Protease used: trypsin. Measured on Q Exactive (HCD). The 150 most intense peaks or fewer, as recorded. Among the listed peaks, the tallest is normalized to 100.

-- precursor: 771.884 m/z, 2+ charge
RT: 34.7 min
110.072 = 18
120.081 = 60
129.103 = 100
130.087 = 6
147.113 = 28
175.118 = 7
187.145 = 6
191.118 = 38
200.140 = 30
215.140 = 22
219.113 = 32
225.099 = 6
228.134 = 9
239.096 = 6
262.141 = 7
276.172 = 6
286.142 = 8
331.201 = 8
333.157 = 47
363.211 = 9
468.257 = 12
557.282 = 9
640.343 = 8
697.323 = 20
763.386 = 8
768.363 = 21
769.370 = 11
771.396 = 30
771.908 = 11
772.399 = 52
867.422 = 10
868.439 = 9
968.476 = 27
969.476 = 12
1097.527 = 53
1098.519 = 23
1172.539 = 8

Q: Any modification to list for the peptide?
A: Negative.

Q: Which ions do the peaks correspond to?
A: 147.113 y_1 +K, 331.201 y_3 +SP, 468.257 y_4 +H, 697.323 y_6 +ND, 768.363 y_7 +A, 867.422 y_8 +V, 968.476 y_9 +T, 1097.527 y_10 +E, 219.113 b_2 +AF, 333.157 b_3 +N, 129.103 y_1-H2O, 130.087 y_1-NH3, 557.282 b_5-H2O, 191.118 a_2, 200.140 NI-CO internal, 225.099 HS internal, 228.134 NI internal, 110.072 immonium H, 120.081 immonium F, 769.370 y_7 13C, 969.476 y_9 13C

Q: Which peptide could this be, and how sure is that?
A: AFNIETVANDHSPK (0.99)

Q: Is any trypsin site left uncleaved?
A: No missed sites.

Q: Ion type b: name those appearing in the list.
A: b2 and b3.